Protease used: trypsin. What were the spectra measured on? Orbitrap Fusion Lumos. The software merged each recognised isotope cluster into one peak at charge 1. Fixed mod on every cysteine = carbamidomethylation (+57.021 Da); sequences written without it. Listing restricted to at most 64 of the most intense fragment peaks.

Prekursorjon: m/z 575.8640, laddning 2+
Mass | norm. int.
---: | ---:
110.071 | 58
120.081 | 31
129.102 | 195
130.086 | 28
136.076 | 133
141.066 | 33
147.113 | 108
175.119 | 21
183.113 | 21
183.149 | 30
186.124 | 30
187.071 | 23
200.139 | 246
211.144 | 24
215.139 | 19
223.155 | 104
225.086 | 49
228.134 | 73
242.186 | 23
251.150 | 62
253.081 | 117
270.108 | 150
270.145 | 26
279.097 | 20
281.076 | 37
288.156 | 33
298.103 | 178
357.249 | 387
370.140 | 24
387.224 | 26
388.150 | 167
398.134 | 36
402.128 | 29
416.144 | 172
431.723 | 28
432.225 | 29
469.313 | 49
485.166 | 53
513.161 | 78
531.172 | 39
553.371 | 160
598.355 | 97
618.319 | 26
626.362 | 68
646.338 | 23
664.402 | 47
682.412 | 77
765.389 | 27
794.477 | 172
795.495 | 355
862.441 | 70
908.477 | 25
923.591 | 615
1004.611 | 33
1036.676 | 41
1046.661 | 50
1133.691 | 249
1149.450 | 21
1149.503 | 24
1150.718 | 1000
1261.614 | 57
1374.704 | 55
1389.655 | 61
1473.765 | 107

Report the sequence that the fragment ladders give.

Since the precursor at m/z 575.8640 has charge 2+, its neutral mass is 1149.713 Da.

y ladder, read from the C-terminal end, beginning with water plus a proton (19.018):
y1 147.113: +128.095 = K
y3 357.249: +210.136 = possibly L/I + P (order not shown)
y5 553.371: +196.122 = possibly P + V (order not shown)
y6 682.412: +129.041 = E
y7 795.495: +113.083 = L/I
y8 923.591: +128.096 = K
y9 1036.676: +113.085 = L/I
MH+ minus the last y ion: 114.04 = N

b series, read from the N-terminus, beginning at a proton (1.007):
b2 228.134: +227.127 = possibly A + R, or L/I + N, or Q + V (order not shown)
b4 469.313: +241.179 = possibly K + L/I (order not shown)
b5 598.355: +129.042 = E
b7 794.477: +196.122 = possibly P + V (order not shown)
b9 1004.611: +210.134 = possibly L/I + P (order not shown)
Last b ion to whole peptide (MH+, less water): 128.10 = K

From these steps alone: NLKLE[196.122 Da][210.134 Da]K. I and L are not distinguished.

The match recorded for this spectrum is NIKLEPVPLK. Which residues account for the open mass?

PV weighs 196.121, for the gap of 196.122.
PL weighs 210.137, for the gap of 210.134.
The whole peptide comes to 1149.712 Da, against 1149.713 measured.

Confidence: high
Annotation:
  129.102 y1-H2O
  130.086 y1-NH3
  147.113 y1
  200.139 a2
  228.134 b2
  242.186 y2-H2O
  357.249 y3
  469.313 b4
  553.371 y5
  598.355 b5
  664.402 y6-H2O
  682.412 y6
  794.477 b7
  795.495 y7
  923.591 y8
  1004.611 b9
  1036.676 y9
  1150.718 precursor